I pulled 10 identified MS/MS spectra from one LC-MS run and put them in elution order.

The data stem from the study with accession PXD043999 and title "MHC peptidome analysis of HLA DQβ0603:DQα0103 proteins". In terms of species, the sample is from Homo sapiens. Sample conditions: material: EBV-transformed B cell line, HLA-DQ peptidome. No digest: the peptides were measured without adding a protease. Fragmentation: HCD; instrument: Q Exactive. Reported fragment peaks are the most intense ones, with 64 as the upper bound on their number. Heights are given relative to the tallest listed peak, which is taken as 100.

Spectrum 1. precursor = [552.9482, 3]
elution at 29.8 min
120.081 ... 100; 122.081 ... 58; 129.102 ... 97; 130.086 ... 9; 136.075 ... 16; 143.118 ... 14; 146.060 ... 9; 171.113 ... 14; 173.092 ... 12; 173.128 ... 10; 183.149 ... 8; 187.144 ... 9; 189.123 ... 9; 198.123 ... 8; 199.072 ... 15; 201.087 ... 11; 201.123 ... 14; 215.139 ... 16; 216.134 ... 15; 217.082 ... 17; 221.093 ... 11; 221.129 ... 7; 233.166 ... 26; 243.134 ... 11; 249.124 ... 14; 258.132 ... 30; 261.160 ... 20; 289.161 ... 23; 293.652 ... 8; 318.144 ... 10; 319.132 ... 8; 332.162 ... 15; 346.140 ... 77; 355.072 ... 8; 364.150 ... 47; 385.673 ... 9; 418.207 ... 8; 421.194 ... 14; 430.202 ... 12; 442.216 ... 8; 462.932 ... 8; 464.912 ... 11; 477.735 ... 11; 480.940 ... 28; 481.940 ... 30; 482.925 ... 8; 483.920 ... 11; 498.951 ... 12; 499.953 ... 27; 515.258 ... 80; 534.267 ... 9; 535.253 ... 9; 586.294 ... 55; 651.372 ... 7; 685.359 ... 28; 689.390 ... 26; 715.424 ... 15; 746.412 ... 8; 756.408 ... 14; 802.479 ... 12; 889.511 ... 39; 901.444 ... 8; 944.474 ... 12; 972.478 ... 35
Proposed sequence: LPSRDSSGTAVAPENR, 0.90
Precursor mass error: +0.0 ppm; Taxon: Homo sapiens
Ion assignments: 183.149 [a2], 249.124 [y4-H2O^2], 258.132 [y4^2], 289.161 [y2], 293.652 [y5^2], 418.207 [y3], 442.216 [b9-H2O^2], 477.735 [b10-H2O^2], 515.258 [y4], 586.294 [y5], 685.359 [y6], 756.408 [y7], 901.444 [b9], 972.478 [b10]

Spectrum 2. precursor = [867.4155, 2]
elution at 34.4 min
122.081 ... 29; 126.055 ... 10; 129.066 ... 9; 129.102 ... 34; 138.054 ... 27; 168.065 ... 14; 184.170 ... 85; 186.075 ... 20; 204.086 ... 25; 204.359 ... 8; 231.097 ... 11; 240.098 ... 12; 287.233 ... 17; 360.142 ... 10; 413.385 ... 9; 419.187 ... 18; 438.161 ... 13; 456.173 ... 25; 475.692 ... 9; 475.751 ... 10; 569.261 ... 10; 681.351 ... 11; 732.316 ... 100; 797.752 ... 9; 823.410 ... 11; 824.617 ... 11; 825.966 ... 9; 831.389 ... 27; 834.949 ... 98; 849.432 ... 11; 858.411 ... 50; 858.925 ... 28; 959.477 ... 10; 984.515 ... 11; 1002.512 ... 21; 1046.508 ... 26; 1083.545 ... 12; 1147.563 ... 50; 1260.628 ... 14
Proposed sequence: EQDTITSKVPTDRED, 0.99
Precursor mass error: +2.8 ppm; Taxon: Homo sapiens
Ion assignments: 240.098 [b2-H2O], 419.187 [y3], 456.173 [b4-H2O], 569.261 [b5-H2O], 681.351 [y12^2], 732.316 [y6], 831.389 [y7], 858.411 [prec-H2O^2], 959.477 [y8], 984.515 [b9-H2O], 1002.512 [b9], 1046.508 [y9], 1147.563 [y10], 1260.628 [y11]

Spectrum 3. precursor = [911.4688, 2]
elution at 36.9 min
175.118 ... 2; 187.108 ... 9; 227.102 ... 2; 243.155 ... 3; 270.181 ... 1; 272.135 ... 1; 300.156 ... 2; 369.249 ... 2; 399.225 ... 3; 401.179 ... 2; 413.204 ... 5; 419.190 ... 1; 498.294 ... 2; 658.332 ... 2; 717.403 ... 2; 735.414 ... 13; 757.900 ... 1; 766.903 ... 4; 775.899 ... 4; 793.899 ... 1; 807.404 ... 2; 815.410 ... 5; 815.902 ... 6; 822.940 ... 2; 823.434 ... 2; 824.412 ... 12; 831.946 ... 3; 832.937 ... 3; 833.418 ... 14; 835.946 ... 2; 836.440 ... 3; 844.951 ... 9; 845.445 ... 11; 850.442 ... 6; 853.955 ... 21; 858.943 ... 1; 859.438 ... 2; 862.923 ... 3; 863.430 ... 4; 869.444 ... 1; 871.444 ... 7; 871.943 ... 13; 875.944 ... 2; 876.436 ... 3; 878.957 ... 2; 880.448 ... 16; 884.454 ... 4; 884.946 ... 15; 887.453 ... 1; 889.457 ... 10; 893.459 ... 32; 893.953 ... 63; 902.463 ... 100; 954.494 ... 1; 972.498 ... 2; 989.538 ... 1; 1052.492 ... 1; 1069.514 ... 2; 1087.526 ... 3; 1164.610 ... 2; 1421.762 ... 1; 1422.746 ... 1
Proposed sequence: DRETRSARDTAQIFR, 0.99
Precursor mass error: -0.6 ppm; Taxon: Homo sapiens
Ion assignments: 175.118 [y1], 272.135 [b2], 401.179 [b3], 658.332 [b5], 717.403 [y6-H2O], 735.414 [y6], 766.903 [y13-H2O^2], 775.899 [y13^2], 815.410 [b14-H2O^2], 815.902 [b14-NH3^2], 824.412 [b14^2], 833.418 [y7-NH3], 844.951 [y14-H2O^2], 845.445 [y14-NH3^2], 850.442 [y7], 853.955 [y14^2], 902.463 [prec-H2O^2], 954.494 [b8-H2O], 972.498 [b8], 1069.514 [b9-H2O], 1087.526 [b9], 1164.610 [y10], 1421.762 [y12]

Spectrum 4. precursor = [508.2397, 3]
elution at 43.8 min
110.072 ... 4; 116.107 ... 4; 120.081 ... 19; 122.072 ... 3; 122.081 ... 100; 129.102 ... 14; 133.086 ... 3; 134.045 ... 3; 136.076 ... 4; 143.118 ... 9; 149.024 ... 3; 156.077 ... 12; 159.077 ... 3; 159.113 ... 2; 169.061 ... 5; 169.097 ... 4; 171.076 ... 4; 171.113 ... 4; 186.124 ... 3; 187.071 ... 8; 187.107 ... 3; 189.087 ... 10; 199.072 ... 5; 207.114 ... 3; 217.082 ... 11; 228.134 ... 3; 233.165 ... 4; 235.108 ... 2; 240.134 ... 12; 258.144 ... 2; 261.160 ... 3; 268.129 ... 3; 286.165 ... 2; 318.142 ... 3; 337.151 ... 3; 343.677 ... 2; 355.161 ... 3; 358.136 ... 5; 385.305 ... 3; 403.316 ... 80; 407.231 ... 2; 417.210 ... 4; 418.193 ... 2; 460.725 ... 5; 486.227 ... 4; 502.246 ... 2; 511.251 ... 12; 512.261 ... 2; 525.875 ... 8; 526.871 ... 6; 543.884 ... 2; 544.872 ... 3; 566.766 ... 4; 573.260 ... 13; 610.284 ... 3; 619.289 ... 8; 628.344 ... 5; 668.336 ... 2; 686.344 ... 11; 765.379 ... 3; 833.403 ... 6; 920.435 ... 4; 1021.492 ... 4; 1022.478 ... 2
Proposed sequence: EGVSETSFLSKSDH, 0.99
Precursor mass error: +1.7 ppm
Ion assignments: 110.072 [imm. H], 120.081 [imm. F], 156.077 [y1], 159.077 [a2], 169.061 [b2-H2O], 187.071 [b2], 235.108 [y4-NH3^2], 258.144 [a3], 268.129 [b3-H2O], 343.677 [y6^2], 355.161 [b4-H2O], 358.136 [y3], 417.210 [y7^2], 418.193 [int SKSD], 460.725 [y8^2], 486.227 [y4], 502.246 [y9-H2O^2], 511.251 [y9^2], 566.766 [y10-H2O^2], 573.260 [y5], 610.284 [y11-H2O^2], 619.289 [y11^2], 668.336 [y6-H2O], 686.344 [y6], 833.403 [y7], 920.435 [y8], 1021.492 [y9]

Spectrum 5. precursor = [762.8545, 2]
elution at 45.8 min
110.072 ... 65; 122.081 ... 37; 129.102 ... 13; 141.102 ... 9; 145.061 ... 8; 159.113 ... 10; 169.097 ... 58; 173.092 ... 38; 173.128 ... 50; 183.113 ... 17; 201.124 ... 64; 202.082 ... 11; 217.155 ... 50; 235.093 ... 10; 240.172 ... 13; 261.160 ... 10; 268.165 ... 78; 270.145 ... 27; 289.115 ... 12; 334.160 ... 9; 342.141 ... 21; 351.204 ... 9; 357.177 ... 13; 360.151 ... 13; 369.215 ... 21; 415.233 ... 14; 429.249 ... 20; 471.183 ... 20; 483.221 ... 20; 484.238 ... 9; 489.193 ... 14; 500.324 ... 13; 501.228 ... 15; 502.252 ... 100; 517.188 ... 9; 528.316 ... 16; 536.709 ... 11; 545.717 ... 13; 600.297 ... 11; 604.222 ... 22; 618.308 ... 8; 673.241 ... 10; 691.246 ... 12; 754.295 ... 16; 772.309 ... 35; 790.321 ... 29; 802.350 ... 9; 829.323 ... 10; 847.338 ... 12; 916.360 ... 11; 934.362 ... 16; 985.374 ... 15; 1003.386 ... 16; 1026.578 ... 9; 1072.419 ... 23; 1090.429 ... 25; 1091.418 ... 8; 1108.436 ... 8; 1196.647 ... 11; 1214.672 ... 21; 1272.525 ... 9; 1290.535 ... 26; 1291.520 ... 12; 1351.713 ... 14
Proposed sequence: SGGSAEDSVGSSSVTVV, 0.99
Precursor mass error: -0.4 ppm; Taxon: Homo sapiens
Ion assignments: 145.061 [b2], 202.082 [b3], 217.155 [y2], 289.115 [b4], 342.141 [b5-H2O], 360.151 [b5], 471.183 [b6-H2O], 489.193 [b6], 604.222 [b7], 673.241 [b8-H2O], 691.246 [b8], 772.309 [b9-H2O], 790.321 [b9], 829.323 [b10-H2O], 847.338 [b10], 916.360 [b11-H2O], 1003.386 [b12-H2O], 1090.429 [b13-H2O], 1108.436 [b13], 1290.535 [b15-H2O]

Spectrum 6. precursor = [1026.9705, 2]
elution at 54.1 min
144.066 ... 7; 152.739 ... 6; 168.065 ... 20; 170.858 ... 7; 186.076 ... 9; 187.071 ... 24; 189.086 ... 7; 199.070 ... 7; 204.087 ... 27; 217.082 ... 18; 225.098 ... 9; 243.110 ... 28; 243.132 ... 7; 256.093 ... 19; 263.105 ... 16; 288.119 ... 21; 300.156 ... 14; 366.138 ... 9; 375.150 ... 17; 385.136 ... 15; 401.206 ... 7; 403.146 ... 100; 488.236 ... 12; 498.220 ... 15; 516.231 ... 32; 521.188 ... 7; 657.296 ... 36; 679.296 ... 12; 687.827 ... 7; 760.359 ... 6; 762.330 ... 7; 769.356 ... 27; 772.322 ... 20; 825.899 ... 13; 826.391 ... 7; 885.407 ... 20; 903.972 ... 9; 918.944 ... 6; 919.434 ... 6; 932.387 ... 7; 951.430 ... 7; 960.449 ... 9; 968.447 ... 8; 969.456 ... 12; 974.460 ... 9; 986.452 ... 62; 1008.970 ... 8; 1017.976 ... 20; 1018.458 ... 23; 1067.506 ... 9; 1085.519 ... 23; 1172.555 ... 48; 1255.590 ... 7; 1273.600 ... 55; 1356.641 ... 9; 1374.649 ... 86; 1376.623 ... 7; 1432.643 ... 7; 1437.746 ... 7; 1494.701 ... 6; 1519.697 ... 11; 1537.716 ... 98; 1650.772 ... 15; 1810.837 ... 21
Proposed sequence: DTGEIYTTSVTLDREEHS, 0.99
Precursor mass error: -0.9 ppm; Taxon: Homo sapiens
Ion assignments: 187.071 [int GE], 189.086 [a2], 199.070 [b2-H2O], 217.082 [b2], 225.098 [y2-H2O], 243.110 [y2], 243.132 [int EI], 256.093 [b3-H2O], 288.119 [int TGE], 300.156 [int GEI], 375.150 [a4], 385.136 [b4-H2O], 401.206 [int TGEI], 403.146 [b4], 488.236 [a5], 498.220 [b5-H2O], 516.231 [b5], 657.296 [y5], 679.296 [b6], 687.827 [y12^2], 760.359 [y13-H2O^2], 762.330 [b7-H2O], 769.356 [y13^2], 772.322 [y6], 825.899 [y14^2], 885.407 [y7], 918.944 [y16^2], 960.449 [y17-H2O^2], 968.447 [y8-H2O], 969.456 [y17^2], 974.460 [b17^2], 986.452 [y8], 1017.976 [prec-H2O^2], 1018.458 [prec-NH3^2], 1085.519 [y9], 1172.555 [y10], 1255.590 [y11-H2O], 1273.600 [y11], 1356.641 [y12-H2O], 1374.649 [y12], 1519.697 [y13-H2O], 1537.716 [y13], 1810.837 [b16]

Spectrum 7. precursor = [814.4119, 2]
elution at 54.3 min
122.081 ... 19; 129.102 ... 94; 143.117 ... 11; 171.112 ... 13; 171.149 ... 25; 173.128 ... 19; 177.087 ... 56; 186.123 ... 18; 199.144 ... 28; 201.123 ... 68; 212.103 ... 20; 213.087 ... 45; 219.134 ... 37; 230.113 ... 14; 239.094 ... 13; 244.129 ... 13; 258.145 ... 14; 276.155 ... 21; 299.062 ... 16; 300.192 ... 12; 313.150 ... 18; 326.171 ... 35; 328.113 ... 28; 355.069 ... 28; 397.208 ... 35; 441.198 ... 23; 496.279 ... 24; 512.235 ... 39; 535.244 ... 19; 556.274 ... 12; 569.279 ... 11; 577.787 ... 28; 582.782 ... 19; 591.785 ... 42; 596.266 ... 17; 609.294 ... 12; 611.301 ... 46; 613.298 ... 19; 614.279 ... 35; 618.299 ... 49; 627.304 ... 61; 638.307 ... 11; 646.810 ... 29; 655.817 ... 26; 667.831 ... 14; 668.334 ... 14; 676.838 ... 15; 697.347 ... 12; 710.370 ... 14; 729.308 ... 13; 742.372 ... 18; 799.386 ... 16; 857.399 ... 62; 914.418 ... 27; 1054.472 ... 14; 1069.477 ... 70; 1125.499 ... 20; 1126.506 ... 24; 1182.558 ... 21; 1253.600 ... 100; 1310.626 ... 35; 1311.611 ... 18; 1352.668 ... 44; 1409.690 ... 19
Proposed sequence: KDPNTSVDPDLAVVTG, 0.99
Precursor mass error: -0.5 ppm; Taxon: Homo sapiens
Ion assignments: 177.087 [y2], 244.129 [b2], 258.145 [y3-H2O], 276.155 [y3], 300.192 [int VVT], 313.150 [int PNT], 326.171 [int PDL], 328.113 [int DPD], 397.208 [int PDLA], 441.198 [int DPDL], 496.279 [int PDLAV], 535.244 [b10^2], 556.274 [b5], 582.782 [b11-H2O^2], 591.785 [b11^2], 614.279 [int PNTSVD], 618.299 [b12-H2O^2], 627.304 [b12^2], 667.831 [b13-H2O^2], 668.334 [b13-H2O^2+i], 676.838 [b13^2], 742.372 [b7], 857.399 [b8], 1069.477 [b10], 1182.558 [b11], 1253.600 [b12], 1352.668 [b13]

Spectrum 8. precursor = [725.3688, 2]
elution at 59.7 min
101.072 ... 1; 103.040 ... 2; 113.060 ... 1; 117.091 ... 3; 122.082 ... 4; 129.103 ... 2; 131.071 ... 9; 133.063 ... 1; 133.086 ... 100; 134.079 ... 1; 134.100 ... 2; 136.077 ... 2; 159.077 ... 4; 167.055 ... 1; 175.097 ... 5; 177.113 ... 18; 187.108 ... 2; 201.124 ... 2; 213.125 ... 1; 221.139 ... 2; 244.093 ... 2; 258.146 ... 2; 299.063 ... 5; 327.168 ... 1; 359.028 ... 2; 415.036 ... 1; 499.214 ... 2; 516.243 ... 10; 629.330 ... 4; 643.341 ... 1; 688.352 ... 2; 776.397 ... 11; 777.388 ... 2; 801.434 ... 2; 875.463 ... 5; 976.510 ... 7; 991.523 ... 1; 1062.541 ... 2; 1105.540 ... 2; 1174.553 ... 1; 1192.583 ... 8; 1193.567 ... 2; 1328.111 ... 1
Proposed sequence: TGVSETVFLPRED, 0.90
Precursor mass error: +5.7 ppm; Taxon: Homo sapiens
Ion assignments: 159.077 [b2], 258.146 [b3], 327.168 [b4-H2O], 499.214 [y4-NH3], 516.243 [y4], 629.330 [y5], 776.397 [y6], 875.463 [y7], 976.510 [y8], 1105.540 [y9], 1192.583 [y10]

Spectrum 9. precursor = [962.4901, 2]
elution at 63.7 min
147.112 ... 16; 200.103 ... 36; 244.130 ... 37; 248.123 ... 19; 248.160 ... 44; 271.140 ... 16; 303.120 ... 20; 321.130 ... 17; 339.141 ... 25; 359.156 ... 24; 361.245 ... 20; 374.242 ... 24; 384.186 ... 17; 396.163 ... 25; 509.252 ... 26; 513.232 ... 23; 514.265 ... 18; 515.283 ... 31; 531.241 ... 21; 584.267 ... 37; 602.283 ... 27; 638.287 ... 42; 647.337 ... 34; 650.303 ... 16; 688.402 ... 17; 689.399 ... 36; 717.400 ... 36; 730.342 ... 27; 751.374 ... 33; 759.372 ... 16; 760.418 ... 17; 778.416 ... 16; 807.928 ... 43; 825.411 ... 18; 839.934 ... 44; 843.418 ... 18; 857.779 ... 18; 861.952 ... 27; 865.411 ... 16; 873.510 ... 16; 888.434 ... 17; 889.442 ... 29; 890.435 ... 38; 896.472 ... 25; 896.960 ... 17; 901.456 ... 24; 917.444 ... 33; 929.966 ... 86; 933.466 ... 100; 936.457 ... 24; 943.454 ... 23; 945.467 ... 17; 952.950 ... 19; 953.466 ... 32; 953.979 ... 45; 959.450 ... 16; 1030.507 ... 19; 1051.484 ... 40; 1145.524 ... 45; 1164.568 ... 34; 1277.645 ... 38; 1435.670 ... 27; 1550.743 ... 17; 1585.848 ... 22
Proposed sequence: NSHGLELNADILGTDKIN, 0.99
Precursor mass error: -2.1 ppm; Taxon: Homo sapiens
Ion assignments: 321.130 [b3-H2O], 339.141 [b3], 374.242 [y3], 396.163 [b4], 509.252 [b5], 638.287 [b6], 647.337 [y6], 751.374 [b7], 760.418 [y7], 839.934 [b16^2], 861.952 [y16^2], 865.411 [b8], 873.510 [y8], 896.472 [b17^2], 896.960 [y17-NH3^2], 936.457 [b9], 953.979 [prec-NH3^2], 1051.484 [b10], 1164.568 [b11], 1277.645 [b12], 1550.743 [b15], 1585.848 [y15]

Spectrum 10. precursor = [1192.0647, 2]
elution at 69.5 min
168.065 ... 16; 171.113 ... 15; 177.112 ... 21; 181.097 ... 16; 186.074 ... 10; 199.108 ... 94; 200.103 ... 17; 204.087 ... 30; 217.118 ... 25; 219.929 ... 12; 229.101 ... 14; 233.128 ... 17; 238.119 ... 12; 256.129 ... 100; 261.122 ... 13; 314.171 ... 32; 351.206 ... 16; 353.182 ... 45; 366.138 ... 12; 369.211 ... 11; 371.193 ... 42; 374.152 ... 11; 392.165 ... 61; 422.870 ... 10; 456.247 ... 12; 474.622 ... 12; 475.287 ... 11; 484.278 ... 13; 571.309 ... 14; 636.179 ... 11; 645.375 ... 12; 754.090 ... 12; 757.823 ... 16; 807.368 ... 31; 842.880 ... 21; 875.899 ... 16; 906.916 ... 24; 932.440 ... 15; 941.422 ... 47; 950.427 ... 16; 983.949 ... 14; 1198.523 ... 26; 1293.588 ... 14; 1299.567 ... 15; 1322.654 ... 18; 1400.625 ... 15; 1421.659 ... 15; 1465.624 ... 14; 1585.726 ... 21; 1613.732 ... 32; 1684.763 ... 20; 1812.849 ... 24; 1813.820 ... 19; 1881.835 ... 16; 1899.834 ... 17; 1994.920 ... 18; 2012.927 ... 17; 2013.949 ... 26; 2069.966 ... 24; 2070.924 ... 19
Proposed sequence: MPYPDETNLHTTNVAQSIGPTP, 0.99
Precursor mass error: -0.6 ppm; Taxon: Homo sapiens
Ion assignments: 171.113 [int VA], 199.108 [y2-H2O], 200.103 [int AQ], 217.118 [y2], 229.101 [b2], 233.128 [int PY-CO], 238.119 [int GPT-H2O], 256.129 [int GPT], 261.122 [int PY], 314.171 [y3], 353.182 [y4-H2O], 369.211 [int IGPT], 371.193 [y4], 374.152 [b3-H2O], 392.165 [b3], 484.278 [y5], 571.309 [y6], 757.823 [b13^2], 807.368 [b14^2], 842.880 [b15^2], 906.916 [b16^2], 941.422 [b17-H2O^2], 950.427 [b17^2], 1198.523 [b10], 1299.567 [b11], 1322.654 [y13], 1400.625 [b12], 1585.726 [a14], 1613.732 [b14], 1684.763 [b15], 1812.849 [b16], 1881.835 [b17-H2O], 1899.834 [b17], 1994.920 [b18-H2O], 2012.927 [b18], 2069.966 [b19]